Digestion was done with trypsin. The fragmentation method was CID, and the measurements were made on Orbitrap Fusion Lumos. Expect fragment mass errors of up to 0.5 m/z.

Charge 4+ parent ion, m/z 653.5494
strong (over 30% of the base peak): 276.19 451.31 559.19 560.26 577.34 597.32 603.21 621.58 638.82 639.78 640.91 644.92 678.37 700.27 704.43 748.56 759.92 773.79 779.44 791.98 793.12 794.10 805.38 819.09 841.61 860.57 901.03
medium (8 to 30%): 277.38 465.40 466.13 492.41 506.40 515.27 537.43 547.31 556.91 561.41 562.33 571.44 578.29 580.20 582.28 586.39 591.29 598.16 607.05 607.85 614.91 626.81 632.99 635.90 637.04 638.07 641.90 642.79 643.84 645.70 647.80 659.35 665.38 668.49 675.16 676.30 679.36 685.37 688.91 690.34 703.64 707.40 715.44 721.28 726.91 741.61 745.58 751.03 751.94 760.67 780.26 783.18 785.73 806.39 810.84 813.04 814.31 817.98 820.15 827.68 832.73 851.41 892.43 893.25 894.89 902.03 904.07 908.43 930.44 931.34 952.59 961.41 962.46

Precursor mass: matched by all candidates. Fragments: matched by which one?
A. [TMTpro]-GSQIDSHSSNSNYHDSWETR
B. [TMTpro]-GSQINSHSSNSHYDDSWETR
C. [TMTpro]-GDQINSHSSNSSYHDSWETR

A, peptide [TMTpro]-GSQIDSHSSNSNYHDSWETR. b and y ions that find a matching peak: 31 for A, 23 for B and 15 for C.

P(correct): 0.99
Identified fragments: y2+ 276.19 | y4+ 591.29 | y5+ 678.37 | y7+ 930.44 | y10++ 647.80 | y12++ 748.56 | y13++ 791.98 | y14++ 860.57 | y15++ 904.07 | y15+++ 603.21 | y16++ 961.41 | b3+ 577.34 | b4+ 690.34 | b5+ 805.38 | b6+ 892.43 | b10++ 659.35 | b12++ 759.92 | b13++ 841.61 | b18+++ 779.44 | b3+ iso1 578.29 | y5+ iso1 679.36 | b5+ iso1 806.39 | b6+ iso1 893.25 | y7+ iso1 931.34